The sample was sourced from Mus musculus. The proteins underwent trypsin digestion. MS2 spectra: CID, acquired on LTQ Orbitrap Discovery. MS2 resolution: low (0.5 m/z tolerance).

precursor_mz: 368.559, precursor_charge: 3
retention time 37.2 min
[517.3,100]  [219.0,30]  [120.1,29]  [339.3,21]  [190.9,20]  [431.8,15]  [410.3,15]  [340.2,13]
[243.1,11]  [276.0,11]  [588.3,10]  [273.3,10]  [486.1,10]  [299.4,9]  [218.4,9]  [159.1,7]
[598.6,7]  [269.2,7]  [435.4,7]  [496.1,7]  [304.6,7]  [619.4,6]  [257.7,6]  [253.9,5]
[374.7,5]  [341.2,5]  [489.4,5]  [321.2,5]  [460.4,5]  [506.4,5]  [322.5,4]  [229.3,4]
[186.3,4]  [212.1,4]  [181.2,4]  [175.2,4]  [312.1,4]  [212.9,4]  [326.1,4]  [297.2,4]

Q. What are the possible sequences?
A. LENKIAFIR
Reliability: very strong, 99%

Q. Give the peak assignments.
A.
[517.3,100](unassigned)  [219.0,30](unassigned)  [120.1,29](imm. F)  [339.3,21](b3-H2O)  [190.9,20](unassigned)  [431.8,15](unassigned)  [410.3,15](unassigned)  [340.2,13](unassigned)
[243.1,11](b2 or b4++)  [276.0,11](unassigned)  [588.3,10](unassigned)  [273.3,10](unassigned)  [486.1,10](unassigned)  [299.4,9](unassigned)  [218.4,9](y3++)  [159.1,7](unassigned)
[598.6,7](b5)  [269.2,7](unassigned)  [435.4,7](y3)  [496.1,7](y8++)  [304.6,7](unassigned)  [619.4,6](y5)  [257.7,6](unassigned)  [253.9,5](y4++)
[374.7,5](unassigned)  [341.2,5](unassigned)  [489.4,5](unassigned)  [321.2,5](unassigned)  [460.4,5](unassigned)  [506.4,5](y4)  [322.5,4](unassigned)  [229.3,4](unassigned)
[186.3,4](unassigned)  [212.1,4](unassigned)  [181.2,4](unassigned)  [175.2,4](y1)  [312.1,4](unassigned)  [212.9,4](unassigned)  [326.1,4](unassigned)  [297.2,4](unassigned)

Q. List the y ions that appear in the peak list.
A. y1, y3, y4, y5 and y8.